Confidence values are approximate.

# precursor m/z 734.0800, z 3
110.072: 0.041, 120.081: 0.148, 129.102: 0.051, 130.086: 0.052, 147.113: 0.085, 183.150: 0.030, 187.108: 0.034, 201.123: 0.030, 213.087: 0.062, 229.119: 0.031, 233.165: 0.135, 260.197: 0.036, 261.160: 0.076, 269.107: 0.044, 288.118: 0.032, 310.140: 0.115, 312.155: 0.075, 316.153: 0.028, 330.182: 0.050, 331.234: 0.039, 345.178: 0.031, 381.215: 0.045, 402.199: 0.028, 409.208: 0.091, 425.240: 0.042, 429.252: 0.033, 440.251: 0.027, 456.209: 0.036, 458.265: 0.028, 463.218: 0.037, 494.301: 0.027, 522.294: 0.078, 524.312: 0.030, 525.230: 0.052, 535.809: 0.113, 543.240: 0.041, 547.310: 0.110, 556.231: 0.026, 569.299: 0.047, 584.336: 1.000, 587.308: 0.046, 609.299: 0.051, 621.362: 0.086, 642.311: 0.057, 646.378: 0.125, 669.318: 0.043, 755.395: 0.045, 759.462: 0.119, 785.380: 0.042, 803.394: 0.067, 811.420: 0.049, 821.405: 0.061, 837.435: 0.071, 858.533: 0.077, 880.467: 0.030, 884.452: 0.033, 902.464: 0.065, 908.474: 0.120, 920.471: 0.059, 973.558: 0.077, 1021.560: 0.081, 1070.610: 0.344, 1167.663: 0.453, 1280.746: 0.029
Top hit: IFSVESTGVLPPDVLVSEAIK
Probability: 99%
Modified residues: none
Precursor error: +6.5 ppm
Ion assignments:
| m/z | ion |
|---|---|
| 120.08 | immonium F |
| 129.10 | y1-H2O+ |
| 130.09 | y1-NH3+ |
| 147.11 | y1+ |
| 187.11 | SV internal |
| 201.12 | VE-CO internal |
| 213.09 | PD internal |
| 229.12 | VE internal |
| 233.17 | a2+ |
| 260.20 | y2+ |
| 261.16 | b2+ |
| 288.12 | SEA internal |
| 310.14 | PPD internal |
| 312.16 | PDV internal |
| 316.15 | SVE internal |
| 330.18 | b3-H2O+ |
| 331.23 | y3+ |
| 345.18 | STGV internal |
| 409.21 | PPDV internal |
| 425.24 | PDVL internal |
| 429.25 | b4-H2O+ |
| 463.22 | FSVE internal |
| 522.29 | PPDVL internal |
| 524.31 | PDVLV internal |
| 535.81 | y10++ |
| 547.31 | y5+ |
| 584.34 | y11++ |
| 621.36 | PPDVLV internal |
| 646.38 | y6+ |
| 759.46 | y7+ |
| 803.39 | b8-H2O+ |
| 821.41 | b8+ |
| 858.53 | y8+ |
| 902.46 | b9-H2O+ |
| 920.47 | b9+ |
| 973.56 | y9+ |
| 1070.61 | y10+ |
| 1167.66 | y11+ |
| 1280.75 | y12+ |

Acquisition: Source organism: Homo sapiens. These are HCD spectra.